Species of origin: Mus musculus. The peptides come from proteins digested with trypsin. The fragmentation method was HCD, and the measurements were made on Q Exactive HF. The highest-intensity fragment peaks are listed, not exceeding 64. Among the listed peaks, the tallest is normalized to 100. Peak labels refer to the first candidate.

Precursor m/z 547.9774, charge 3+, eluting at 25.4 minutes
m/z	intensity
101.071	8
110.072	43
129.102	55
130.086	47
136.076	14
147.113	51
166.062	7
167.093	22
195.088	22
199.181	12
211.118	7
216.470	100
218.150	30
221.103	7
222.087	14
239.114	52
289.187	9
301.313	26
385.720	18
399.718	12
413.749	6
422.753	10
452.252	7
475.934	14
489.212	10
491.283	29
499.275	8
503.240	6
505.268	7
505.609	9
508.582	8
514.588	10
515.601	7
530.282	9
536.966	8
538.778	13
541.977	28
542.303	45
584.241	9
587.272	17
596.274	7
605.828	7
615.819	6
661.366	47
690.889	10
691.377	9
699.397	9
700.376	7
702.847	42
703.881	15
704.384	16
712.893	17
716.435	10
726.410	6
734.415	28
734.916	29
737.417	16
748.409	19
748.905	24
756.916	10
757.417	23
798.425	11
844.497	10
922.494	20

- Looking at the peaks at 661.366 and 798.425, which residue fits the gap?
  The spacing comes out at 137.059. That corresponds to histidine (H), residue mass 137.059.

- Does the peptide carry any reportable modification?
  No modification to report.

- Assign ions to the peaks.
  y1-H2O at 129.102, y1 at 147.113, y1-NH3 at 130.086, b5 at 661.366, p-NH3^3 at 542.303, immonium H at 110.072, y2 at 218.150, y8^2 at 491.283, p-H2O^3 at 541.977, b12^2 M+1 at 748.905, b12^2 at 748.409, b11^2 at 712.893, b11-NH3^2 at 704.384, b11-H2O^2 at 703.881, immonium Y at 136.076, a2 at 199.181, b6^2 at 399.718, b6 at 798.425, y7 at 844.497, y6 at 716.435, y7^2 at 422.753, immonium Q at 101.071, b9^2 at 605.828, y7-H2O^2 at 413.749

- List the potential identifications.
  - LLRYDHQQRLTAK - very strong

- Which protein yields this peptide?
  Casein kinase II subunit alpha' (Csnk2a2, O54833), residues 305 to 317; the same sequence is also encoded elsewhere (other genes: 1).

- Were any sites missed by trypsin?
  The enzyme failed to cut after R3 and R9, giving a count of 2.